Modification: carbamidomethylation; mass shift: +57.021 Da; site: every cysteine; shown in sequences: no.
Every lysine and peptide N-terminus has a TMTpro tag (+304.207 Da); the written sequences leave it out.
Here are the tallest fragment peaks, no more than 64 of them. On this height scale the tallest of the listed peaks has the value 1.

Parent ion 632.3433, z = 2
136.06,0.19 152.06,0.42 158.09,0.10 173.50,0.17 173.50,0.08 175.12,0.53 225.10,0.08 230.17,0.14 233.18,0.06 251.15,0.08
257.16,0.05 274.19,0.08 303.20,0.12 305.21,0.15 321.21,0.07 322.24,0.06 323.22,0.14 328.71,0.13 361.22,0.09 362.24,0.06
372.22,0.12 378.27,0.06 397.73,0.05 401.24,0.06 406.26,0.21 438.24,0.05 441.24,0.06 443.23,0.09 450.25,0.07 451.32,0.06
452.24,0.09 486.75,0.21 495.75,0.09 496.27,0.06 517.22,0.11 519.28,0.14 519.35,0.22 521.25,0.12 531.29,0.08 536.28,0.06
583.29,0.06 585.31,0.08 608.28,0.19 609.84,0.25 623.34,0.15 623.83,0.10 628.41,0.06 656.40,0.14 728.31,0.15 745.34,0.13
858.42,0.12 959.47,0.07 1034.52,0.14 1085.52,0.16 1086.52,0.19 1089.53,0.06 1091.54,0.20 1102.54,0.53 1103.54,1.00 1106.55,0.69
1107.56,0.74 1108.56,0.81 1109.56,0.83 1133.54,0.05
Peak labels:
y1-NH3: 158.09
y1: 175.12
y2-NH3: 257.16
y2: 274.19
cleaved tag: 305.21
y3: 361.22
b4^2+: 372.22
a1: 378.27
b1: 406.26
b5-H2O^2+: 443.23
b5^2+: 452.24
b6-H2O^2+: 486.75
b6^2+: 495.75
b2: 519.35
y4: 521.25
b7-H2O^2+: 536.28
y5: 608.28
prec-H2O^2+: 623.34
prec-NH3^2+: 623.83
a3: 628.41
b3: 656.40
y6-NH3: 728.31
y6: 745.34
y7: 858.42
Putative peptide: TLHSCSVR - 99%
Mods: only the fixed ones
Molecular formula: C46[13C]7H91N15[15N]2O16S
Bond coverage: 7 of 7
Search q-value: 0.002

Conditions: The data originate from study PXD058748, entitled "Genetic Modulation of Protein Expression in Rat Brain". organism=Rattus norvegicus. Sample details: material: whole brain. The protein sample was treated with trypsin for digestion. For these measurements the instrument was Orbitrap Fusion and fragmentation was done by HCD.